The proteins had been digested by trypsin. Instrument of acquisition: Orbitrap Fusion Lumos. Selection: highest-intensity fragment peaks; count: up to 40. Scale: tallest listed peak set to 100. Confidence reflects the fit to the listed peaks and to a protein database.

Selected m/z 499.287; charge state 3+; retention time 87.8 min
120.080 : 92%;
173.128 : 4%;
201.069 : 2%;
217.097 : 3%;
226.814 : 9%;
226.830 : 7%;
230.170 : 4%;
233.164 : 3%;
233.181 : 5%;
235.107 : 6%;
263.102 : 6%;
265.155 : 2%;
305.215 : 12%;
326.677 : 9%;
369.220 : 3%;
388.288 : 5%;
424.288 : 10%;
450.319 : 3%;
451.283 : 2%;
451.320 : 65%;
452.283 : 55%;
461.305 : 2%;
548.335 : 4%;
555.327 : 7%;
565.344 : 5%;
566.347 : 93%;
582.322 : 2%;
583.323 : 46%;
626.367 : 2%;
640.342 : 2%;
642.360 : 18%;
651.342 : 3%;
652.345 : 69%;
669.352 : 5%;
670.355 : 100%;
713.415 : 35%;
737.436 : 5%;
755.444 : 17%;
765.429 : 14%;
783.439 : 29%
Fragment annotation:
m/z 451.320: y1 +K(tmtpro)
m/z 566.347: y2 +D
m/z 713.415: y3 +F
m/z 452.283: b1 +(tmtpro)-F
m/z 583.323: b2 +M
m/z 670.355: b3 +S
m/z 783.439: b4 +L
m/z 548.335: y2-H2O
m/z 652.345: b3-H2O
m/z 765.429: b4-H2O
m/z 424.288: a1
m/z 555.327: a2
m/z 642.360: a3
m/z 755.444: a4
m/z 235.107: int(FD-CO)
m/z 263.102: int(FD)
m/z 120.080: F immonium
m/z 305.215: cleaved tag
Likeliest peptide: (tmtpro)-FMSLFDK(tmtpro), 99%
PTMs: a TMTpro tag on the N-terminus and a TMTpro tag on K7
Monoisotopic mass: 1494.8402 Da
Backbone bonds with an ion: 6 of 6
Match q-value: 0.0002
Observed mass: 1494.839 Da